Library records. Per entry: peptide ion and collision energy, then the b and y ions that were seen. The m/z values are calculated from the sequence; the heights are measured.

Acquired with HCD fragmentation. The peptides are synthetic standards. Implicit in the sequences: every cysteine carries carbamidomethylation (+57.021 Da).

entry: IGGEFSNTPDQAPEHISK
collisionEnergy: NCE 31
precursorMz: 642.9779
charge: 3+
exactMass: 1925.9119
peak_list:
  147.113: 9.1  # y1
  171.113: 33.1  # b2
  228.134: 18.8  # b3
  234.145: 31.5  # y2
  347.229: 12.7  # y3
  355.695: 26.7  # y6 2+
  357.177: 18.4  # b4
  391.214: 4.7  # y7 2+
  455.243: 3.2  # y8 2+
  484.288: 18.0  # y4
  504.245: 8.1  # b5
  512.757: 2.3  # y9 2+
  561.283: 52.1  # y10 2+
  591.277: 7.5  # b6
  611.807: 14.2  # y11 2+
  613.330: 7.5  # y5
  668.828: 6.4  # y12 2+
  705.320: 6.8  # b7
  710.383: 100.0  # y6
  712.344: 16.0  # y13 2+
  781.420: 30.0  # y7
  785.878: 14.0  # y14 2+
  806.368: 8.5  # b8
  850.400: 3.8  # y15 2+
  878.910: 9.8  # y16 2+
  907.421: 30.4  # y17 2+
  909.479: 12.9  # y8
  1018.448: 4.0  # b10
  1024.506: 12.0  # y9
  1121.559: 66.3  # y10
  1222.606: 8.3  # y11
  1336.649: 3.6  # y12
  1423.681: 3.5  # y13

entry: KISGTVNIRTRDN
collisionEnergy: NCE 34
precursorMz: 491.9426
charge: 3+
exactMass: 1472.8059
peak_list:
  133.061: 1.0  # y1
  242.186: 3.0  # b2
  248.088: 0.4  # y2
  329.218: 0.4  # b3
  387.714: 0.5  # y6 2+
  404.189: 0.4  # y3
  444.736: 0.2  # y7 2+
  487.287: 0.7  # b5
  494.270: 1.0  # y8 2+
  505.237: 1.8  # y4
  544.794: 1.3  # y9 2+
  573.305: 7.1  # y10 2+
  616.821: 100.0  # y11 2+
  661.338: 0.3  # y5
  673.363: 42.0  # y12 2+
  700.399: 0.2  # b7
  774.422: 0.2  # y6

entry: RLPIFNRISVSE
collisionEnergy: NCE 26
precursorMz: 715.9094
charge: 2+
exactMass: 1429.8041
peak_list:
  148.060: 39.5  # y1
  235.092: 71.5  # y2
  270.192: 61.9  # b2
  449.275: 64.9  # b7 2+
  480.329: 15.7  # b4
  581.317: 16.9  # y10 2+
  598.867: 28.7  # b10 2+
  637.859: 16.1  # y11 2+
  642.383: 59.9  # b11 2+
  951.489: 34.6  # y8
  1161.626: 100.0  # y10
  1274.710: 62.1  # y11

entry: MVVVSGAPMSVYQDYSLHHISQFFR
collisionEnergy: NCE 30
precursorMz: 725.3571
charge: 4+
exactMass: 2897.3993
peak_list:
  175.119: 15.5  # y1
  231.116: 96.1  # b2
  330.185: 49.0  # b3
  429.253: 3.7  # b4
  467.748: 9.9  # y7 2+
  469.256: 2.7  # y3
  516.285: 3.1  # b5
  536.278: 9.4  # y8 2+
  614.297: 3.2  # y14 3+
  636.336: 15.4  # y10 2+
  644.344: 16.4  # b7
  684.346: 28.3  # y5
  717.867: 25.9  # y11 2+
  752.362: 75.9  # y18 3+
  775.381: 29.0  # y12 2+
  776.041: 6.1  # y19 3+
  797.430: 25.6  # y6
  839.410: 37.6  # y13 2+
  920.942: 99.8  # y14 2+
  934.489: 39.8  # y7
  959.469: 4.5  # b10
  970.476: 26.6  # y15 2+
  1013.992: 82.8  # y16 2+
  1071.548: 24.9  # y8
  1079.512: 21.6  # y17 2+
  1128.039: 100.0  # y18 2+
  1192.068: 4.9  # y20 2+
  1235.584: 23.2  # y21 2+
  1271.664: 9.2  # y10
  1434.728: 5.2  # y11

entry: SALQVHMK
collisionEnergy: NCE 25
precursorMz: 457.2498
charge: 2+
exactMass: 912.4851
peak_list:
  147.113: 35.3  # y1
  159.076: 52.6  # b2
  272.160: 19.1  # b3
  278.153: 28.1  # y2
  378.215: 87.9  # y6 2+
  400.219: 14.8  # b4
  413.734: 36.4  # y7 2+
  415.212: 29.8  # y3
  499.287: 2.9  # b5
  514.281: 52.7  # y4
  636.346: 18.6  # b6
  642.339: 78.3  # y5
  755.423: 100.0  # y6
  767.387: 10.2  # b7
  826.460: 3.3  # y7

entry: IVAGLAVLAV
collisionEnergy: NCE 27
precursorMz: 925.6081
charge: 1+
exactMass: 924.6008
peak_list:
  189.123: 0.7  # y2
  213.160: 2.1  # b2
  284.197: 7.3  # b3
  302.207: 1.4  # y3
  341.218: 14.2  # b4
  401.276: 1.2  # y4
  454.302: 23.7  # b5
  472.313: 1.9  # y5
  525.340: 92.0  # b6
  585.397: 0.4  # y6
  624.408: 100.0  # b7
  642.419: 1.3  # y7
  713.456: 2.7  # y8
  737.492: 42.0  # b8
  808.529: 24.3  # b9

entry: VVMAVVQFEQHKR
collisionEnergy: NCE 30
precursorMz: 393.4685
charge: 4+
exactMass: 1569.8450
peak_list:
  175.119: 78.6  # y1
  199.144: 50.0  # b2
  220.640: 5.6  # y3 2+
  284.669: 7.7  # y4 2+
  303.214: 37.2  # y2
  330.185: 58.0  # b3
  349.191: 14.0  # y5 2+
  401.222: 100.0  # b4
  422.725: 70.7  # y6 2+
  440.273: 41.0  # y3
  486.754: 26.9  # y7 2+
  500.290: 25.4  # b5
  536.288: 27.9  # y8 2+
  568.331: 43.0  # y4
  585.823: 5.7  # y9 2+
  599.359: 6.6  # b6
  621.341: 14.9  # y10 2+
  697.374: 47.6  # y5
  844.442: 42.1  # y6
  972.501: 15.5  # y7
  1071.569: 5.3  # y8

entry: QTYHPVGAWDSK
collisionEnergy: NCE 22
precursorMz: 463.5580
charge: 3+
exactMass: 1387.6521
peak_list:
  147.113: 6.9  # y1
  230.114: 4.0  # b2
  234.145: 84.9  # y2
  268.129: 12.8  # y4 2+
  303.648: 11.5  # y5 2+
  314.148: 0.7  # b5 2+
  332.158: 18.0  # y6 2+
  349.172: 19.7  # y3
  363.682: 3.6  # b6 2+
  430.219: 76.5  # y8 2+
  498.749: 28.6  # y9 2+
  530.236: 10.0  # b4
  535.251: 55.8  # y4
  578.265: 11.1  # b10 2+
  580.280: 57.1  # y10 2+
  606.288: 17.4  # y5
  621.781: 5.3  # b11 2+
  627.289: 1.5  # b5
  630.804: 31.8  # y11 2+
  663.310: 100.0  # y6
  726.357: 1.1  # b6
  762.378: 8.0  # y7
  854.416: 3.3  # b8
  859.431: 31.1  # y8

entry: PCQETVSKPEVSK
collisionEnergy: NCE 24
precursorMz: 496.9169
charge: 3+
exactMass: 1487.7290
peak_list:
  147.113: 28.9  # y1
  234.145: 10.2  # y2
  258.091: 29.4  # b2
  280.158: 18.5  # y5 2+
  333.213: 12.1  # y3
  386.149: 11.0  # b3
  387.721: 15.1  # y7 2+
  437.256: 6.2  # y8 2+
  487.779: 29.9  # y9 2+
  515.192: 29.0  # b4
  552.301: 10.7  # y10 2+
  559.309: 100.0  # y5
  578.769: 12.6  # b10 2+
  616.240: 28.4  # b5
  616.330: 56.5  # y11 2+
  671.819: 16.8  # b12 2+
  696.345: 99.5  # y12 2+
  715.308: 18.6  # b6
  774.436: 47.9  # y7
  802.340: 14.9  # b7
  873.504: 10.7  # y8